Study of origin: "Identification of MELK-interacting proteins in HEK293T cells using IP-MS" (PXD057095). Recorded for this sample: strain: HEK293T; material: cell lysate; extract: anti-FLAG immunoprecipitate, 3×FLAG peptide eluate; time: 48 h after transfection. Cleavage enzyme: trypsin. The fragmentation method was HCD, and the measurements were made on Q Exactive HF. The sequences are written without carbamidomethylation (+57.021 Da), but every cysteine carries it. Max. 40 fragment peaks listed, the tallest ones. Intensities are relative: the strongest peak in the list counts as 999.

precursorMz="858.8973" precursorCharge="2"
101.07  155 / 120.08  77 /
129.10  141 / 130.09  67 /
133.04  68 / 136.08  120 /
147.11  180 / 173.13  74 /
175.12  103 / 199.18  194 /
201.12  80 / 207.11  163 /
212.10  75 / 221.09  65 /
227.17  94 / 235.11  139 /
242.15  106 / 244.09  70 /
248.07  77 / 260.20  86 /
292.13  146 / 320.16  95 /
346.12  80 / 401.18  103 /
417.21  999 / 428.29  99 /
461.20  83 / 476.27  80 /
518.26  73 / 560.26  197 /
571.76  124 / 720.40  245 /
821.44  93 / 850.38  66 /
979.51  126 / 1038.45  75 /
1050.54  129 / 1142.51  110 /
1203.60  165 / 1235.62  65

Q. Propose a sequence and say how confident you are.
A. SFSCGQASATPFTDIK, probability 0.99

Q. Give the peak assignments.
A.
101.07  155 imm. Q / 120.08  77 imm. F /
129.10  141 y1-H2O / 130.09  67 y1-NH3 /
133.04  68 imm. C(cam) / 136.08  120 ? /
147.11  180 y1 / 173.13  74 ? /
175.12  103 ? / 199.18  194 ? /
201.12  80 ? / 207.11  163 a2 /
212.10  75 ? / 221.09  65 ? /
227.17  94 ? / 235.11  139 b2 /
242.15  106 ? / 244.09  70 ? /
248.07  77 ? / 260.20  86 y2 /
292.13  146 ? / 320.16  95 ? /
346.12  80 internal CGQ / 401.18  103 ? /
417.21  999 internal ATPF / 428.29  99 ? /
461.20  83 internal PFTD / 476.27  80 y4 /
518.26  73 ? / 560.26  197 ? /
571.76  124 ? / 720.40  245 y6 /
821.44  93 y7 / 850.38  66 p-NH3^2 /
979.51  126 y9 / 1038.45  75 ? /
1050.54  129 y10 / 1142.51  110 ? /
1203.60  165 ? / 1235.62  65 y12

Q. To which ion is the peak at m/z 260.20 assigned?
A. m/z 260.20 is assigned as y2, that is, the last 2 residues (IK), charge 1+.

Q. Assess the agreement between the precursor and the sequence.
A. The m/z should be 858.8985 in theory, so the error is -1.4 ppm.